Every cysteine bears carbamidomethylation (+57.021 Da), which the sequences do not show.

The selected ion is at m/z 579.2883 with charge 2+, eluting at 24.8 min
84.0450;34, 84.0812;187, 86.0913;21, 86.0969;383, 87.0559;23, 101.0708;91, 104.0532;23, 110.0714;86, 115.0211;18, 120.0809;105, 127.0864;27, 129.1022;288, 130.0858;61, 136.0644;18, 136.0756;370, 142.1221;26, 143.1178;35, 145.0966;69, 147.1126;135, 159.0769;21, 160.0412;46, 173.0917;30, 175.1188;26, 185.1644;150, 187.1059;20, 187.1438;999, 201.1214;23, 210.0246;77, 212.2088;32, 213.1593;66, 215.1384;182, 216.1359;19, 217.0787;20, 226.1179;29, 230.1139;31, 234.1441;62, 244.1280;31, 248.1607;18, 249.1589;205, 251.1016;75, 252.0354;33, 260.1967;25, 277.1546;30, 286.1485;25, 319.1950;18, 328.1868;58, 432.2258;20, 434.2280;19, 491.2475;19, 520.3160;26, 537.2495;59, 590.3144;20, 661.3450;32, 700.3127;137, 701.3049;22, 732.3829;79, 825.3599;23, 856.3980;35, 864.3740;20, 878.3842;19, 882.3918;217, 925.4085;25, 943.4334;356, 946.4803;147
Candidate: TISGVYSSESK
Estimated confidence: near certain, 99%
Alternative assignments: -
Formula: C49H80N12O20 | Error: +0.7 ppm | Cleavages seen: 6 of 10 | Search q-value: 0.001
Assigned peaks: 84.0450 (immonium E-H2O), 84.0812 (immonium K-NH3), 86.0969 (immonium L/I), 129.1022 (y1-H2O), 130.0858 (y1-NH3), 136.0756 (immonium Y), 147.1126 (y1), 187.1438 (a2), 201.1214 (internal IS), 215.1384 (b2), 216.1359 (y2-H2O), 226.1179 (internal SGV-H2O), 234.1441 (y2), 244.1280 (internal SGV), 251.1016 (internal YS), 537.2495 (y5), 700.3127 (y6), 856.3980 (y8), 943.4334 (y9)
Another precursor seems to contribute: LVDVAAAEKDK (2+), giving 213.1593 (b2), 328.1868 (b3), 590.3144 (y5), 661.3450 (y6), 732.3829 (y7), 946.4803 (y9)

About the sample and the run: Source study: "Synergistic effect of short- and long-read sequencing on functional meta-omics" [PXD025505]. The sample: organism: human gut metagenome; material: feces; clinical group: healthy; extract: protein fraction from sequential DNA/RNA/protein extraction, in-gel tryptic digest. The proteins were cleaved with trypsin. Instrument = Q Exactive HF.